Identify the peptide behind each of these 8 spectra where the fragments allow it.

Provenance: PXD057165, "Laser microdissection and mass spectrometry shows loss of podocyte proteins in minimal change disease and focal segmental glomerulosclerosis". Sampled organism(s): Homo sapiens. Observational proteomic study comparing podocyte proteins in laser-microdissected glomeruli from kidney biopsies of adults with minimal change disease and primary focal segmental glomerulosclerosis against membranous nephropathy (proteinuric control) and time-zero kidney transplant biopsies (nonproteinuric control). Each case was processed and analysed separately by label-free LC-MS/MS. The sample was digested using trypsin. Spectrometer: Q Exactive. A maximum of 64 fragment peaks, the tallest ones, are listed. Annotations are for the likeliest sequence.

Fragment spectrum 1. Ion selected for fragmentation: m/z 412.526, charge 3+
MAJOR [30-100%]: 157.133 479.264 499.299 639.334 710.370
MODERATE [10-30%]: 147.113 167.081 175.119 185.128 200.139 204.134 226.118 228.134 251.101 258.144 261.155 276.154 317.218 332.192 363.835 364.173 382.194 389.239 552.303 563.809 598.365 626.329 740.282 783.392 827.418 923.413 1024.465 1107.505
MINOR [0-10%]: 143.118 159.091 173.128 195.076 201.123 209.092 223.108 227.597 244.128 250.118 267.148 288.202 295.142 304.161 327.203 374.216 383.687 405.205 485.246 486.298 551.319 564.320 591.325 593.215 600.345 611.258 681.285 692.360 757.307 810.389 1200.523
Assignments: 147.11 -> y1, 261.16 -> y2, 332.19 -> y3, 479.26 -> y4, 626.33 -> y5, 382.19 -> y6^2, 923.41 -> y7, 1024.47 -> y8, 757.31 -> b6, 244.13 -> y2-NH3, 195.08 -> b2-NH3, 295.14 -> b3-H2O, 593.22 -> b5-NH3, 740.28 -> b6-NH3
Best match: (+26.02)-QGTC(+57.02)HFFANK
How sure: favoured

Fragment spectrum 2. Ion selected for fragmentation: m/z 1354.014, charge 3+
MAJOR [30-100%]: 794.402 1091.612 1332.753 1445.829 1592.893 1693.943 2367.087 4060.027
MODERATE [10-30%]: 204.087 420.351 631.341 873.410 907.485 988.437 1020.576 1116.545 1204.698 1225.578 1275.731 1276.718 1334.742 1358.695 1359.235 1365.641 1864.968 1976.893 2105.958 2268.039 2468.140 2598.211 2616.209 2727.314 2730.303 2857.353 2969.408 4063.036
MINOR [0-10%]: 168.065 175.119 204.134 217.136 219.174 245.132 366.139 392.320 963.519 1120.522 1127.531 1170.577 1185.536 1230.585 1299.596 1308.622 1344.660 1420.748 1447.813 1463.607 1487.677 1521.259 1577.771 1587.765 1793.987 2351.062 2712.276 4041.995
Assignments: 204.13 -> y1, 631.34 -> y5, 794.40 -> y6, 907.49 -> y7, 1020.58 -> y8, 1091.61 -> y9, 1204.70 -> y10, 1275.73 -> y11, 1332.75 -> y12, 1445.83 -> y13, 1592.89 -> y14, 1693.94 -> y15, 245.13 -> b2, 873.41 -> b7, 1230.59 -> b10, 1487.68 -> b12, 2268.04 -> b18, 2367.09 -> b19, 2468.14 -> b20, 2969.41 -> b25, 1225.58 -> b20-H2O^2, 2598.21 -> b21-NH3, 1299.60 -> b21-NH3^2, 217.14 -> a2, 4060.03 -> precursor
Best match: LMEDLDRNKDQEVNFQEYVTFLGALALIYNEALK(+57.02)
How sure: outside chance
Close rivals: LMEDLDRNKDQEVNFQEYVTFLGALALIYNE(+57.02)ALK (outside chance)

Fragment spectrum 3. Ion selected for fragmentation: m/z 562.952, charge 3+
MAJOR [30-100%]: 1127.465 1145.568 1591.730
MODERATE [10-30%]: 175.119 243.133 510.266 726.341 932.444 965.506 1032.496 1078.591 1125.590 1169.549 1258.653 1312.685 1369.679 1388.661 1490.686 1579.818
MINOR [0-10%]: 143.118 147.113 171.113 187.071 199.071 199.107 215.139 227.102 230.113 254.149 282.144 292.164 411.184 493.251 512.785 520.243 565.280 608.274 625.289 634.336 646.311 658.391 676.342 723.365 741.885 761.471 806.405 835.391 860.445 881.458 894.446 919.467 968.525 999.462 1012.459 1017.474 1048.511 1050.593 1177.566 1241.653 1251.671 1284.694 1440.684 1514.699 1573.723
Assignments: 147.11 -> y1, 919.47 -> y7, 1048.51 -> y8, 1145.57 -> y9, 1258.65 -> y10, 187.07 -> b2, 1369.68 -> y11-H2O, 741.89 -> y12-H2O^2, 282.14 -> b3-H2O, 411.18 -> b4-H2O
Best match: EGLELPEDEEEK(+14.02)KK
How sure: outside chance
Close rivals: EGLELPEDEEEKK(+14.02)K (outside chance); EGLELPEDEE(+14.02)EKKK (outside chance); EGLELPEDEEE(+14.02)KKK (outside chance)

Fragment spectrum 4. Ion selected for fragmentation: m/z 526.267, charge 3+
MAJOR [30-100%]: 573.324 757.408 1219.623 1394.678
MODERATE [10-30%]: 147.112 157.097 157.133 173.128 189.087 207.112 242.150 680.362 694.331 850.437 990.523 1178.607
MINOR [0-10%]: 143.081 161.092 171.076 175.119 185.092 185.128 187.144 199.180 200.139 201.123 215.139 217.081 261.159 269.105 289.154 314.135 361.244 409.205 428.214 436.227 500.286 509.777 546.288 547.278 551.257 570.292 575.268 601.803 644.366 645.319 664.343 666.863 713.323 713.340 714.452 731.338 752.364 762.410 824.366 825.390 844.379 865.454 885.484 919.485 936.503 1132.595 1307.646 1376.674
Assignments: 147.11 -> y1, 361.24 -> y3, 573.32 -> y5, 644.37 -> y6, 757.41 -> y7, 428.21 -> b4, 731.34 -> b7-H2O, 314.14 -> internal PDT
Best match: ADLQFSSAP(+15.99)APDTLK
How sure: uncertain

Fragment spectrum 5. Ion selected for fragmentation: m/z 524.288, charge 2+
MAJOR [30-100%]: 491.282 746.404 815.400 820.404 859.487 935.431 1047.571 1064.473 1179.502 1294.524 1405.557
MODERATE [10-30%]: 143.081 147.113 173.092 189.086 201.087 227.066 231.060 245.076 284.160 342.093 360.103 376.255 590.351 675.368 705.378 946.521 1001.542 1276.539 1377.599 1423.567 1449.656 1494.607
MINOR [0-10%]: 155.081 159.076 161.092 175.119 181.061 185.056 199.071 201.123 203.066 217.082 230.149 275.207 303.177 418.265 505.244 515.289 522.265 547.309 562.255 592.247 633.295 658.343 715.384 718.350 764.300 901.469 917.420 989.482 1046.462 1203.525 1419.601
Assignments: 147.11 -> y1, 418.27 -> y3, 547.31 -> y4, 675.37 -> y5, 746.40 -> y6, 859.49 -> y7, 946.52 -> y8, 189.09 -> b2, 901.47 -> b8, 658.34 -> y5-NH3, 284.16 -> b3-H2O, 161.09 -> a2, 1047.57 -> precursor
Best match: TSLAQEK(+14.02)EK
How sure: favoured
Close rivals: TSLAQEKE(+14.02)K (outside chance)
Protein match: Glutamyl aminopeptidase (ENPEP, Q07075) | Protein's organism: Homo sapiens

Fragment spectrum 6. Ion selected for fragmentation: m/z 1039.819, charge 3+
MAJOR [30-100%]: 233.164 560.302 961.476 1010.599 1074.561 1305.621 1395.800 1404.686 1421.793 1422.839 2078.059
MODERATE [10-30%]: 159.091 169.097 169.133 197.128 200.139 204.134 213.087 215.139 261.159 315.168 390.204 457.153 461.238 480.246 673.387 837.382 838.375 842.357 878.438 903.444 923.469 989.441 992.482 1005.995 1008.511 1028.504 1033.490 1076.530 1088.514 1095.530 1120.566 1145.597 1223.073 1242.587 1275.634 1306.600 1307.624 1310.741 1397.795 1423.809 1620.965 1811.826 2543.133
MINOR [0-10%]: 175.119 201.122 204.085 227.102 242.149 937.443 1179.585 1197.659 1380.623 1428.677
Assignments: 204.13 -> y2, 560.30 -> y5, 673.39 -> y6, 961.48 -> y8, 1074.56 -> y9, 1145.60 -> y10, 1305.62 -> y11, 261.16 -> b2, 390.20 -> b3, 461.24 -> b4, 315.17 -> y3-H2O, 233.16 -> a2, 242.15 -> internal ALG, 159.09 -> W immonium
Best match: FLEALGFSWHDTC(+57.02)FVC(+57.02)AIC(+57.02)QINLEGK via the M+2 peak
How sure: probable
Bond coverage: 10 of 25 | Protein match: PDZ and LIM domain protein 7 (PDLIM7, Q9NR12) | Protein's organism: Homo sapiens | Order taken from the database: F1-L2, L5-V15, C19-Q20, N22-E24, G25-K26

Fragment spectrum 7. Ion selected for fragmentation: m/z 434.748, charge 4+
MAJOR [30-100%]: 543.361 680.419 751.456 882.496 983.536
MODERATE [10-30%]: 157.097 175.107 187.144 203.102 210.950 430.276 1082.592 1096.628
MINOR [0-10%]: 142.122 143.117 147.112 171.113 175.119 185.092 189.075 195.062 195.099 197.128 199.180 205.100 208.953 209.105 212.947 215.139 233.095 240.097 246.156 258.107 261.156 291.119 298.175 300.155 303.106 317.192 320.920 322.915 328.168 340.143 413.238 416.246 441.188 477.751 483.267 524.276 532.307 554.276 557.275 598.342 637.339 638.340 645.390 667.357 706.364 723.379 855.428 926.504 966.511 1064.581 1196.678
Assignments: 147.11 -> y1, 261.16 -> y2, 532.31 -> y4, 645.39 -> y5, 926.50 -> y8, 1082.59 -> y10, 598.34 -> y11^2, 171.11 -> b2, 300.16 -> b3, 1064.58 -> y10-H2O, 143.12 -> a2
Best match: GLEQLLVGGSHLK(+14.02)ENK
How sure: uncertain
Close rivals: GLEQLLVGGSHLKE(+14.02)NK (outside chance)

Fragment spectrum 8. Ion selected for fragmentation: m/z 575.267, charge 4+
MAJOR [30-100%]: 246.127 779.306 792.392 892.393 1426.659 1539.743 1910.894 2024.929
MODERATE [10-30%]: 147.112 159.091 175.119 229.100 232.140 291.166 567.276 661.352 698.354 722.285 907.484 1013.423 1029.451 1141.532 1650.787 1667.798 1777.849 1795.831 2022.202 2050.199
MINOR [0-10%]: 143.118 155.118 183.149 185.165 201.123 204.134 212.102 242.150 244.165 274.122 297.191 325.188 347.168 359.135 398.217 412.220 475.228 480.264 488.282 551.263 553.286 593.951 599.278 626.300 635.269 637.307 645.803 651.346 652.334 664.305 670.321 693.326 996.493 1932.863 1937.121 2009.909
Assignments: 175.12 -> y1, 232.14 -> y2, 347.17 -> y3, 475.23 -> y4, 722.29 -> y6, 779.31 -> y7, 892.39 -> y8, 1029.45 -> y9, 1426.66 -> y12, 1539.74 -> y13, 1667.80 -> y14, 637.31 -> y16^3, 2024.93 -> y17, 274.12 -> b2, 1650.79 -> y14-NH3, 1777.85 -> y15-H2O, 626.30 -> b10-H2O^2, 246.13 -> a2, 242.15 -> internal QL, 398.22 -> internal LHF
Best match: C(+57.02)LN(+0.98)NQQLHFLHIGSC(+57.02)QDGR
How sure: uncertain
Close rivals: C(+57.02)LNN(+0.98)QQLHFLHIGSC(+57.02)QDGR (uncertain)
Protein match: Complement component C6 (C6, P13671) | Protein's organism: Homo sapiens